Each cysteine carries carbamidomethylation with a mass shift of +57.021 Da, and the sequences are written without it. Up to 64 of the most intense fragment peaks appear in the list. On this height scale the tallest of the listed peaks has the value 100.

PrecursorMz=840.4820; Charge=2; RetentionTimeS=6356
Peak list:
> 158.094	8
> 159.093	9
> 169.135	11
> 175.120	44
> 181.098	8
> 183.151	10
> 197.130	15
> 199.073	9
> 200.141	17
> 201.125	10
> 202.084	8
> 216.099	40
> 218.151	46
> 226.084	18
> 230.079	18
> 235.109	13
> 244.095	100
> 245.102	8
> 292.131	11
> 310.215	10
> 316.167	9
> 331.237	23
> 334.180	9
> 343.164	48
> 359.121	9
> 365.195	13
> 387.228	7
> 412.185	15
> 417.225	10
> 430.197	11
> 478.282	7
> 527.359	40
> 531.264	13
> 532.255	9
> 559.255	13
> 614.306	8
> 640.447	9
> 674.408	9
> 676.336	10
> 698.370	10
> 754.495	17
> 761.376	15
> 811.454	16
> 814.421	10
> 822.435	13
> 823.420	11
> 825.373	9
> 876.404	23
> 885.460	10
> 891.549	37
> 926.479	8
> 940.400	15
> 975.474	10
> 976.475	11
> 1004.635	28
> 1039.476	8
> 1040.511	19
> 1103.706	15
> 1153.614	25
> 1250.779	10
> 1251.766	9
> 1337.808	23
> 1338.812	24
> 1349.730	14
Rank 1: NEVSFVIHNLPVIAK
Assignment confidence: 0.99
Competing matches: none
PTMs: none; Molecular formula: C78H126N20O21; Monoisotopic mass: 1678.9406 Da; Precursor mass error: +5.2 ppm; Backbone bonds with an ion: 11 of 14; From protein: Selenophosphate synthetase (sps1, Q3HR35); Residues: 310-324; Stretches of unproven order: N1-E2, P11-V12, A14-K15
Fragment assignments:
  218.151 y2
  331.237 y3
  527.359 y5
  640.447 y6
  754.495 y7
  891.549 y8
  1004.635 y9
  1103.706 y10
  1250.779 y11
  1337.808 y12
  244.095 b2
  343.164 b3
  430.197 b4
  676.336 b6
  926.479 b8
  1040.511 b9
  1153.614 b10
  1349.730 b12
  200.141 y2-H2O
  201.125 y2-NH3
  226.084 b2-H2O
  412.185 b4-H2O
  559.255 b5-H2O
  216.099 a2
  169.135 int(PV-CO)
  197.130 int(PV)
  235.109 int(SF)
  310.215 int(LPV)
  316.167 int(VSF-H2O)
  334.180 int(VSF)
  365.195 int(IHN)
  478.282 int(IHNL)
  1338.812 y12 iso1

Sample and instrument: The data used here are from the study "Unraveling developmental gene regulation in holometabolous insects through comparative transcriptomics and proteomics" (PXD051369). Sample from Bombyx mori. Sample details: material: whole animal; time: egg, freshly laid (white); stage: egg. Protein digestion was performed with trypsin. Mass spectrometer: Orbitrap Exploris 480. Fragmentation method: HCD.